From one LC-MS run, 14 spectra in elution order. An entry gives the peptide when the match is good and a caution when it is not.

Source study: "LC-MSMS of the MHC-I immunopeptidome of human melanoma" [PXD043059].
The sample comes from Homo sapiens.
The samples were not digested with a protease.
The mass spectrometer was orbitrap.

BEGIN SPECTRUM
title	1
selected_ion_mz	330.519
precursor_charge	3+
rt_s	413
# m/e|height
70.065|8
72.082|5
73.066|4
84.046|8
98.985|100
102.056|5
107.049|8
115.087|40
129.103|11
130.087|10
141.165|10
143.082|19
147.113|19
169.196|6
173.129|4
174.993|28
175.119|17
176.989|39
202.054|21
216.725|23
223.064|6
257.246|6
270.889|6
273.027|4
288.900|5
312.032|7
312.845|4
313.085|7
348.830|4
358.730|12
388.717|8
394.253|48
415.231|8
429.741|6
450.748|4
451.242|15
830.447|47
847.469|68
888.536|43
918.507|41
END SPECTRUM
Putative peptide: unassigned

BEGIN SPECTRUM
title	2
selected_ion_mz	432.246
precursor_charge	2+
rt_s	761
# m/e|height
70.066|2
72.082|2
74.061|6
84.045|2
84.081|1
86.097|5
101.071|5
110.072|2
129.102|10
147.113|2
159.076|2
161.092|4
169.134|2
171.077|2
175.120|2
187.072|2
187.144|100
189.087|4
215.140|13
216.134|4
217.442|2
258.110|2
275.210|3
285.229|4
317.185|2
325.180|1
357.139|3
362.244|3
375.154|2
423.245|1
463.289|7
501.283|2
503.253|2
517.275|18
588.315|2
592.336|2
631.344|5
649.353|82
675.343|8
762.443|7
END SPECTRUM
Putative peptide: TIGETSKK - high
Assigned peaks: 147.11: y1, 275.21: y2, 362.24: y3, 463.29: y4, 592.34: y5, 649.35: y6, 325.18: y6++, 762.44: y7, 215.14: b2, 129.10: y1-H2O, 631.34: y6-H2O, 74.06: a1, 187.14: a2, 423.25: parent-H2O++, 159.08: internal GE-CO, 161.09: internal TS-CO, 171.08: internal TS-H2O, 187.07: internal GE, 189.09: internal TS, 216.13: internal SK, 317.19: internal TSK, 375.15: internal GETS, 84.05: E-H2O immonium, 84.08: K-NH3 immonium, 86.10: L/I immonium

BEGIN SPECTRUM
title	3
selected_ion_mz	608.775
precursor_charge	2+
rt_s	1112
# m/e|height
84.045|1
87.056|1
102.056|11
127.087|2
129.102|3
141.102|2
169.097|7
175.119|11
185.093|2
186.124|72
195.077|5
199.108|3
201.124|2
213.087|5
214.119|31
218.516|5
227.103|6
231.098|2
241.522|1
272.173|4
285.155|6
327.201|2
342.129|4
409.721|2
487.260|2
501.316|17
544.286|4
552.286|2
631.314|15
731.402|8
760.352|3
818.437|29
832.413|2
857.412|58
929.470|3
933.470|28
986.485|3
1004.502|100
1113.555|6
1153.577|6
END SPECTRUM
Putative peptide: ETEPESGSQPR - high
Assigned peaks: 175.12: y1, 272.17: y2, 487.26: y4, 544.29: y5, 631.31: y6, 760.35: y7, 857.41: y8, 231.10: b2, 213.09: b2-H2O, 342.13: b3-H2O, 102.06: a1, 84.05: E-H2O immonium

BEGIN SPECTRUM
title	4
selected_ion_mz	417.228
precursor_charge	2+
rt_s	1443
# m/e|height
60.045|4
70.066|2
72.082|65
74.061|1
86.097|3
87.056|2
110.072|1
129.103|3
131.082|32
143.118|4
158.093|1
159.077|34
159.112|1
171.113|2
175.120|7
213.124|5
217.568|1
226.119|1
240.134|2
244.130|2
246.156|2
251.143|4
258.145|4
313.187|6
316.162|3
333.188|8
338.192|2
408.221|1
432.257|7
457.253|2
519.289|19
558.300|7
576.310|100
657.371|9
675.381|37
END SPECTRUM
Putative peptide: SAVGSEKR - low
Assigned peaks: 175.12: y1, 432.26: y3, 519.29: y4, 576.31: y5, 675.38: y6, 338.19: y6++, 159.08: b2, 258.15: b3, 158.09: y1-NH3, 251.14: y4-H2O++, 558.30: y5-H2O, 657.37: y6-H2O, 240.13: b3-H2O, 60.05: a1, 131.08: a2, 408.22: parent-H2O++, 143.12: internal AV-CO, 171.11: internal AV, 226.12: internal VGS-H2O, 244.13: internal VGS, 72.08: V immonium

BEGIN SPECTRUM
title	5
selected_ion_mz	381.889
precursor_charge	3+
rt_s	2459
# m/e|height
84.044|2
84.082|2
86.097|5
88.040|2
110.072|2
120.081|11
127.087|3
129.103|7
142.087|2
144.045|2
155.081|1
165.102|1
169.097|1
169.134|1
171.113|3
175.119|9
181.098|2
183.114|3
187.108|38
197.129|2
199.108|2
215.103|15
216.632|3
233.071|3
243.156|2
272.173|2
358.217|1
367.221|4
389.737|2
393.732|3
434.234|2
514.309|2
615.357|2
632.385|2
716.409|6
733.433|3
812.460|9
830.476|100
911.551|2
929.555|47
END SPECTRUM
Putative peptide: DVVPTTSRLR - medium
Assigned peaks: 175.12: y1, 632.39: y5, 733.43: y6, 367.22: y6++, 929.56: y8, 215.10: b2, 514.31: y4-NH3, 615.36: y5-NH3, 716.41: y6-NH3, 358.22: y6-H2O++, 911.55: y8-H2O, 88.04: a1, 187.11: a2, 169.13: internal VP-CO, 171.11: internal PT-CO, 181.10: internal PT-H2O, 197.13: internal VP, 199.11: internal PT, 86.10: L/I immonium

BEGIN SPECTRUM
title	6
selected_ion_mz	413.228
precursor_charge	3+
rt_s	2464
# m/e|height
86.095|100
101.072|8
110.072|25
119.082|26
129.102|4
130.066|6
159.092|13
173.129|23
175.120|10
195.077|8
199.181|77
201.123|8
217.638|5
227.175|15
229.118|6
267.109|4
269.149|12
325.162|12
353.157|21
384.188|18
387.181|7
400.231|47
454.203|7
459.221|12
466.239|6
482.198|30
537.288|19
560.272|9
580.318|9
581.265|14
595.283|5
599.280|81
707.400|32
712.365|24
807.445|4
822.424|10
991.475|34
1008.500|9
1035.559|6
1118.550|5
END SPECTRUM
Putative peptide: no confident match

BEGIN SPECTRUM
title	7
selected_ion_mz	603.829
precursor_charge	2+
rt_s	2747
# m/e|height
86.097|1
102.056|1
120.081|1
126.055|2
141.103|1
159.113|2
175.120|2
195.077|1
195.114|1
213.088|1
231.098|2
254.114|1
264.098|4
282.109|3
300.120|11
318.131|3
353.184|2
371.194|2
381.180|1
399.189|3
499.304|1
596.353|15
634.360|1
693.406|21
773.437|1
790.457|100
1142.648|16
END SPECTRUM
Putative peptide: ETSVPPPPAVGR - high
Assigned peaks: 175.12: y1, 499.30: y5, 596.35: y6, 693.41: y7, 790.46: y8, 231.10: b2, 318.13: b3, 773.44: y8-NH3, 213.09: b2-H2O, 300.12: b3-H2O, 399.19: b4-H2O, 102.06: a1, 195.11: internal PP

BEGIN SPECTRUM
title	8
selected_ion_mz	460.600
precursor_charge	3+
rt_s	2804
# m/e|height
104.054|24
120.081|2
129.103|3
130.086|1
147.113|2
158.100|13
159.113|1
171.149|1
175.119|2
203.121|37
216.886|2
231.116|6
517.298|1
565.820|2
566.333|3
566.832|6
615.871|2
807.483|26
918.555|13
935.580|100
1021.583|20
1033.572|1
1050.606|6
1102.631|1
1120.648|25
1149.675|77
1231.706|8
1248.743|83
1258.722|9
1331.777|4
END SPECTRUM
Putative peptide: MVVDYRTRVLK - fairly high
Assigned peaks: 147.11: y1, 935.58: y7, 1050.61: y8, 1149.68: y9, 1248.74: y10, 231.12: b2, 129.10: y1-H2O, 130.09: y1-NH3, 918.56: y7-NH3, 1033.57: y8-NH3, 517.30: y8-NH3++, 566.33: y9-H2O++, 566.83: y9-NH3++, 1231.71: y10-NH3, 615.87: y10-H2O++, 203.12: a2, 104.05: M immonium

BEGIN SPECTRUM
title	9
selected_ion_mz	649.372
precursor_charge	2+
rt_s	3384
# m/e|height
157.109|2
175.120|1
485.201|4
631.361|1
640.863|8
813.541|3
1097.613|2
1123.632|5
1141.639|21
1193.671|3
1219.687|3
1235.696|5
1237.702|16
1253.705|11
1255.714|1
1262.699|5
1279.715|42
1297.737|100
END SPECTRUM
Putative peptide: unidentified

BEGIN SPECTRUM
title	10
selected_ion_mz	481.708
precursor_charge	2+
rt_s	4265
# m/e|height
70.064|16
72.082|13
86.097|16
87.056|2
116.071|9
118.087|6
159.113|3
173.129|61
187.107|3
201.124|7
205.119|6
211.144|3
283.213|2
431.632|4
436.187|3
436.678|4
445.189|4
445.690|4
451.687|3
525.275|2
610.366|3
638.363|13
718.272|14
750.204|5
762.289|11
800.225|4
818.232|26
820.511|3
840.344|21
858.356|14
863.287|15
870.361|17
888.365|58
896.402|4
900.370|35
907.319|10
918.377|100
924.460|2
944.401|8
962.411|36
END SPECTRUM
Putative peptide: unidentified

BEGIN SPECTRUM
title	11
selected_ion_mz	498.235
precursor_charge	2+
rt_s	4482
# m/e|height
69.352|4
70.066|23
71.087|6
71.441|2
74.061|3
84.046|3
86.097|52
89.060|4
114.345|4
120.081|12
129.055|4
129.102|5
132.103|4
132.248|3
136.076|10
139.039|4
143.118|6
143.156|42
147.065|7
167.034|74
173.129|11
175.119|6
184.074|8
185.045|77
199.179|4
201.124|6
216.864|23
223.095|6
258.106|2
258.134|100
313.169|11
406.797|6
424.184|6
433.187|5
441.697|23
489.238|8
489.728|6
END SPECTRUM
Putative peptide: no reliable match

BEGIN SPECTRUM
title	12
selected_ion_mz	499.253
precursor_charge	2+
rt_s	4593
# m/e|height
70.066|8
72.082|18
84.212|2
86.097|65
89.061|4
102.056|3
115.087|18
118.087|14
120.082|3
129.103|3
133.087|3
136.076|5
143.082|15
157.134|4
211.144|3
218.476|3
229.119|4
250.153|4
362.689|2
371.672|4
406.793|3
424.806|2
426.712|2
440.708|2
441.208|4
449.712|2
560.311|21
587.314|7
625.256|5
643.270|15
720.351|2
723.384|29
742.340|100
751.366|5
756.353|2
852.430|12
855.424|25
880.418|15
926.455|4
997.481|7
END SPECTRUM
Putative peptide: AALVSEDHGV - low
Assigned peaks: 118.09: y1, 643.27: y6, 742.34: y7, 371.67: y7++, 855.42: y8, 926.46: y9, 143.08: b2, 880.42: b9, 440.71: b9++, 625.26: y6-H2O, 115.09: a2, 72.08: V immonium, 86.10: L/I immonium, 102.06: E immonium

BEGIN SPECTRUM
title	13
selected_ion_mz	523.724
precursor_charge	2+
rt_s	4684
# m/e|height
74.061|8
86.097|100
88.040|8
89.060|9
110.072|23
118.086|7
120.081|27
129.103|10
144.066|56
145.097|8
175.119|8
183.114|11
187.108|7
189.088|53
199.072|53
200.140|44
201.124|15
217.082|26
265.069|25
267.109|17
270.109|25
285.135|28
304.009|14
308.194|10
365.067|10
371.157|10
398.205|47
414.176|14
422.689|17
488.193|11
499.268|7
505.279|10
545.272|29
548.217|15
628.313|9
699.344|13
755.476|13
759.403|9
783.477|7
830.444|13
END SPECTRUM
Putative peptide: none found

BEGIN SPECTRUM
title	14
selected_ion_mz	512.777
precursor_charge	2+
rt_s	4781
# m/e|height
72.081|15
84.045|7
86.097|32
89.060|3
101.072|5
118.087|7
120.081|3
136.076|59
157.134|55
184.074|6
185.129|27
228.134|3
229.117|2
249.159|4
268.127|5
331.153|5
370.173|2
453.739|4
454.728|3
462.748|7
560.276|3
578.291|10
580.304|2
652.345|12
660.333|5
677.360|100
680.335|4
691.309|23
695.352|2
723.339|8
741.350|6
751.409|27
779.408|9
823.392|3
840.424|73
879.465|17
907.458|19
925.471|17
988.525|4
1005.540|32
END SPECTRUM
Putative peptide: unknown